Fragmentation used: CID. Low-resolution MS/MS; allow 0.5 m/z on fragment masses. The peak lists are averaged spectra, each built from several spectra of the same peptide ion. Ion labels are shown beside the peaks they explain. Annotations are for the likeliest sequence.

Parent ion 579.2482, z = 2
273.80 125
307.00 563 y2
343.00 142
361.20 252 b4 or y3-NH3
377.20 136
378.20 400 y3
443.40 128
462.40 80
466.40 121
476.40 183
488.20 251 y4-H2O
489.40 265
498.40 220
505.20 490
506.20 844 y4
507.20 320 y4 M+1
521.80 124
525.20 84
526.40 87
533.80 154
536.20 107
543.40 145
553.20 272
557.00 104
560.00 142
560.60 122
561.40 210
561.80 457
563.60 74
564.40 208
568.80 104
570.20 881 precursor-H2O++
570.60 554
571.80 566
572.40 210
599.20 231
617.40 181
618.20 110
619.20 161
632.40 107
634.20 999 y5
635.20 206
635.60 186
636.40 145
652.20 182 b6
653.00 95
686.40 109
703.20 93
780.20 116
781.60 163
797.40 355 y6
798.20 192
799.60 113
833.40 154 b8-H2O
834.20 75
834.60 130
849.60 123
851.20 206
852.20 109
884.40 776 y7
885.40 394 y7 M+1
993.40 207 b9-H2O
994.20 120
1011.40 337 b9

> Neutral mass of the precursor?
That works out to 1156.482 Da: (m/z − 1.00728) × 2.

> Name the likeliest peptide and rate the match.
SGESYQQAC(cam)K
Reliability: 0.99
Competing matches: none in contention

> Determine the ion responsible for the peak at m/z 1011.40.
The ion b9 gives the peak at m/z 1011.40; it corresponds to the first 9 residues (SGESYQQAC), charge 1+.

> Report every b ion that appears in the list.
b6 and b9.